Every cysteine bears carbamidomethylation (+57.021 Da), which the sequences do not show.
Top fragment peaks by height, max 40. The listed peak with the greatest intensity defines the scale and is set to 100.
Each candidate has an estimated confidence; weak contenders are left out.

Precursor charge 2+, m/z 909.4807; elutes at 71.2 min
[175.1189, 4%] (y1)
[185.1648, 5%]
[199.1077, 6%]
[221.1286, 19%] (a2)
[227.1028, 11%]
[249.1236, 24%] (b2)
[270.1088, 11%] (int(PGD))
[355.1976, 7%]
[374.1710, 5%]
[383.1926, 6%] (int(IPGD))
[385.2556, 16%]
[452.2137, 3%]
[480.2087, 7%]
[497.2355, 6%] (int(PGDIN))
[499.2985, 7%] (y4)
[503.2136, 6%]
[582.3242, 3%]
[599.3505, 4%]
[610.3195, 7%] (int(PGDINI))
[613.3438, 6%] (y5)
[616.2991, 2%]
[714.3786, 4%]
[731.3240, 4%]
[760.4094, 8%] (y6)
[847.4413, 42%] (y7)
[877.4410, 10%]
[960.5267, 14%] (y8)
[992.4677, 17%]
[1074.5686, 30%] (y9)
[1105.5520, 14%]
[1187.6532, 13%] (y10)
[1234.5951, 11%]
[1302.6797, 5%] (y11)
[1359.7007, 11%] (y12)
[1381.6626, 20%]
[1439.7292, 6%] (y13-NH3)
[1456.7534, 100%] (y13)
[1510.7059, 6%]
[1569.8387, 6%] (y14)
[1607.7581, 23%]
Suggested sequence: TFIPGDINISFNPNIR
Confidence in the match: confident
Modifications: none
Theoretical neutral mass: 1816.9472 Da
Share of listed intensity explained: 64%
Bond coverage: 12 of 15
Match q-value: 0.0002
Stretches of unproven order: T1-F2, P13-I15

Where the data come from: Cleaved with trypsin. The peptides were measured on Orbitrap Exploris 480.